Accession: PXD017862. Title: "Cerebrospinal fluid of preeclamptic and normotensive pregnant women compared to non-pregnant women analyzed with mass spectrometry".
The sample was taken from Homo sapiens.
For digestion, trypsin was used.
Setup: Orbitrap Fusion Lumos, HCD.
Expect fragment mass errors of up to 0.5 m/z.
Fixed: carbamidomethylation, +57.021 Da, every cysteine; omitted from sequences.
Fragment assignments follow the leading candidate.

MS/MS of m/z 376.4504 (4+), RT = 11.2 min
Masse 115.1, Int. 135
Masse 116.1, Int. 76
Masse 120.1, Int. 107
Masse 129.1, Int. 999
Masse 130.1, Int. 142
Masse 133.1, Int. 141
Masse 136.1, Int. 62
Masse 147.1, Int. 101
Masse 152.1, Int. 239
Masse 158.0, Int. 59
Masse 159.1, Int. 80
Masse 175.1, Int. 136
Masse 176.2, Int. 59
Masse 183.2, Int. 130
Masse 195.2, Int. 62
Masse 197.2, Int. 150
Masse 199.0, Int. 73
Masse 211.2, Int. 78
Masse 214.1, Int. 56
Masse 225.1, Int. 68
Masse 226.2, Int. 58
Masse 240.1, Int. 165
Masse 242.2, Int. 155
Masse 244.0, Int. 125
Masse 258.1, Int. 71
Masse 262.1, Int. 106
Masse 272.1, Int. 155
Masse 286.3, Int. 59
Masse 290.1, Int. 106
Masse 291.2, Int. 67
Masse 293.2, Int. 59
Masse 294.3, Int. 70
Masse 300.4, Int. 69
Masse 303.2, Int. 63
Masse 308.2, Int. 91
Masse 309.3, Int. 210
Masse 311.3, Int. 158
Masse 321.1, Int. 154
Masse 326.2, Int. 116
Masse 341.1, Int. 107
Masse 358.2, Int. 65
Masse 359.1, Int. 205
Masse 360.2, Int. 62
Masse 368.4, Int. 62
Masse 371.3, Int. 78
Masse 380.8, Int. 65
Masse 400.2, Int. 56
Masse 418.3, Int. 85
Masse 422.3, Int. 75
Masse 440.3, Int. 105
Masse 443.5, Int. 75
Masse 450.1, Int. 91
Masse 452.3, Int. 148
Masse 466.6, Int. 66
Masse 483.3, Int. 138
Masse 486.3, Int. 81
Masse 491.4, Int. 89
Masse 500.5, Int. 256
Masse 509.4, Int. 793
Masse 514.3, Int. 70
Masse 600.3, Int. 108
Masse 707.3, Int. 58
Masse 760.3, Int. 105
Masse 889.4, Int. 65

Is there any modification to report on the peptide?
Negative.

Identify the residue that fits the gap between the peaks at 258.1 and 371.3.
The gap is 113.2, which matches leucine or isoleucine (L/I), residue mass 113.1.

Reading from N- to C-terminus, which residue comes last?
The residue is lysine (K).

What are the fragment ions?
  147.1 y1
  244.0 y2
  509.4 y9^2
  258.1 b2
  371.3 b3
  600.3 b5
  129.1 y1-18
  240.1 b2-18
  491.4 b9-18^2
  486.3 b4 or y4-18
  500.5 b9^2 or y9-18^2
  120.1 imm(F)

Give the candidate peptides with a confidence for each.
1. EKIDNSNTPFLPK: 0.95

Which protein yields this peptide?
Exosome complex component 10 (EXOSC10, Q01780), residues 189 to 201.

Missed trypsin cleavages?
Yes, 1: after K2.